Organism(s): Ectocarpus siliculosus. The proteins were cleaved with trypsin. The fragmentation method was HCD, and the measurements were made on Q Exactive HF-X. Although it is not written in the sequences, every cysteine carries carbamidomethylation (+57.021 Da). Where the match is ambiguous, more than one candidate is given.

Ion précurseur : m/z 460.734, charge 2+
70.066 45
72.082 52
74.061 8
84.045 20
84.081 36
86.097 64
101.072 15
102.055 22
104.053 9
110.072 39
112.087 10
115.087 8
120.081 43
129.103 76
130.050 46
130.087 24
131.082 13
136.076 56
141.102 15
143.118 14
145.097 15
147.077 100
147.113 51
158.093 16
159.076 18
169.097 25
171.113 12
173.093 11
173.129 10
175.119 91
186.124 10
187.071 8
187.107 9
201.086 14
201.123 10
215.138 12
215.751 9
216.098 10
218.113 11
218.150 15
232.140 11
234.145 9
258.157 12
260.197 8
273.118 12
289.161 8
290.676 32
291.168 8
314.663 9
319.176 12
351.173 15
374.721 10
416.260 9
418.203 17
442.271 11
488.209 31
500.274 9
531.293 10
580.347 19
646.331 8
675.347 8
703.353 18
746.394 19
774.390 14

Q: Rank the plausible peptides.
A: RTPGFSGAQ, 0.95

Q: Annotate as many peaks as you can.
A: 70.066: imm P | 74.061: imm T | 84.045: imm Q-NH3 | 101.072: imm Q | 112.087: imm R-NH3 | 120.081: imm F | 130.050: y1-NH3 | 147.077: y1 | 201.086: y2-NH3 | 216.098: internal SGA | 218.113: y2 | 258.157: b2 | 314.663: b6-H2O++ | 646.331: b6 | 703.353: b7 | 746.394: a8 | 774.390: b8

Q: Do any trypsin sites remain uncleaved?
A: 1; cleavage was missed after R1.

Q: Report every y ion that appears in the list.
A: y1 and y2.

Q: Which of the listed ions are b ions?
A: b2, b6, b7 and b8.